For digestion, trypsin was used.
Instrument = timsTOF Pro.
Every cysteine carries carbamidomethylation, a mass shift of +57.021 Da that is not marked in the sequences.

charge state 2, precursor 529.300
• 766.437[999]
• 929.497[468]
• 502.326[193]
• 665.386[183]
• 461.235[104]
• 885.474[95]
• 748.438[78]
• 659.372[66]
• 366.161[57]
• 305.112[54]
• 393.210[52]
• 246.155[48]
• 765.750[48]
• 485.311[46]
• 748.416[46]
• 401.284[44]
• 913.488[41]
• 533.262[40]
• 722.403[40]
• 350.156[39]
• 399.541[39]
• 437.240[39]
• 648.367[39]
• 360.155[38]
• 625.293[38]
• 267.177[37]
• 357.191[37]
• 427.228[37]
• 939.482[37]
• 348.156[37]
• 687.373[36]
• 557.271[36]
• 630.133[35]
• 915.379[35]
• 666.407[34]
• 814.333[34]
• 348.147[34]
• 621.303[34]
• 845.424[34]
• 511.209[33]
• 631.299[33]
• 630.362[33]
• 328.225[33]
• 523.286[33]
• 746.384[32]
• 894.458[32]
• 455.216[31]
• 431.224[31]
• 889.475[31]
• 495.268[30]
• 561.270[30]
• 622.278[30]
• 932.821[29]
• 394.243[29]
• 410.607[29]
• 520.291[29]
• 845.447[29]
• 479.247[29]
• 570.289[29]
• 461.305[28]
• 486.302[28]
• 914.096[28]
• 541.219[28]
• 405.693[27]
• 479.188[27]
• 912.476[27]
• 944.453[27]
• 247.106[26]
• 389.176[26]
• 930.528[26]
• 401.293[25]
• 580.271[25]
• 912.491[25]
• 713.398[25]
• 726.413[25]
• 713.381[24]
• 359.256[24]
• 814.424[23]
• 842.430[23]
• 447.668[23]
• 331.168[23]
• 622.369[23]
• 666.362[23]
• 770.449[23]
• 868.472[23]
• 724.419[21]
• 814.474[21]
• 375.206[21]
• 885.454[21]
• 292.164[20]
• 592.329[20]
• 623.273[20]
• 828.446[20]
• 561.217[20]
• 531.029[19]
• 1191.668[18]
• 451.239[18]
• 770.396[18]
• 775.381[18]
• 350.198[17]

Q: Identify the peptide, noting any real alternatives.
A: {"KYTYTLLR": "high"}

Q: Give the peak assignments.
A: 292.164 is b2+ | 366.161 is int(TYT) | 375.206 is b3-H2O+ | 393.210 is b3+ | 401.284 is y3+ | 479.247 is int(TYTL) | 485.311 is y4-NH3+ | 502.326 is y4+ | 520.291 is p-H2O++ | 648.367 is y5-NH3+ | 665.386 is y5+ | 748.438 is y6-H2O+ | 766.437 is y6+ | 770.396 is b6+ | 912.476 is y7-NH3+ | 929.497 is y7+

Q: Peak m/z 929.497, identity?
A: m/z 929.497 = y7+; the last 7 residues (YTYTLLR), charge 1+.

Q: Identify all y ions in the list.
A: y3, y4, y5, y6 and y7.

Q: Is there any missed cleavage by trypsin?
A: 1 left uncut: after K1.

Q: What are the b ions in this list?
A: b2, b3 and b6.